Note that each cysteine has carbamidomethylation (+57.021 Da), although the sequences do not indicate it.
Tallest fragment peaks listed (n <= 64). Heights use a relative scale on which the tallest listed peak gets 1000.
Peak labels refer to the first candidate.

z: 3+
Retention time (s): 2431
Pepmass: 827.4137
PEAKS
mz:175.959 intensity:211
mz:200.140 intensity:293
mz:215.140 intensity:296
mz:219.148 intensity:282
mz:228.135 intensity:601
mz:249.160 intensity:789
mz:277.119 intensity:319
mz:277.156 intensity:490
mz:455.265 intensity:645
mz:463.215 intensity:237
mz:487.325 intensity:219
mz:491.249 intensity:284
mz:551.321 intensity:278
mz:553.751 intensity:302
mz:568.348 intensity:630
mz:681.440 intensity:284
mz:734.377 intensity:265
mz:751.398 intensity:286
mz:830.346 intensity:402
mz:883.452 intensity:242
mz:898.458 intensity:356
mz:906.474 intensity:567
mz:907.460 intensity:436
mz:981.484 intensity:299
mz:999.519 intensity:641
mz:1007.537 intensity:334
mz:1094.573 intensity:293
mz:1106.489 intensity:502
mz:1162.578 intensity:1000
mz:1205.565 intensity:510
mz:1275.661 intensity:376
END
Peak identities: 249.16: a2, 277.16: b2, 491.25: y8-H2O 2+, 553.75: b9 2+, 734.38: y6-NH3, 751.40: y6, 898.46: y7, 999.52: y8, 1106.49: b9, 1162.58: y9, 1205.57: b10, 1275.66: y10
Putative peptide: IYCNKPTNDVIYTFQTFLDK
Confidence in the match: high, 90%
Formula: C114H170N26O34S
Theoretical neutral mass: 2479.2093 Da
Precursor mass error: +4.0 ppm
Share of listed intensity explained: 46%
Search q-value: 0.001
Measured neutral mass: 2479.219 Da

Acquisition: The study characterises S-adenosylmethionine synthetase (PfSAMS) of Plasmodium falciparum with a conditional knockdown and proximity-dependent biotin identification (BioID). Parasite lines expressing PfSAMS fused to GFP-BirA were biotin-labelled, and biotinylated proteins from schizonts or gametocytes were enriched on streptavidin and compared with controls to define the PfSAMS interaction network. Conditions of this sample: organism: Plasmodium falciparum; strain: NF54; extract: streptavidin pull-down of biotinylated proteins; method: nanoLC-MS/MS Orbitrap Exploris 480 DDA positive mode. The enzyme used for digestion was trypsin. Fragmentation used: HCD.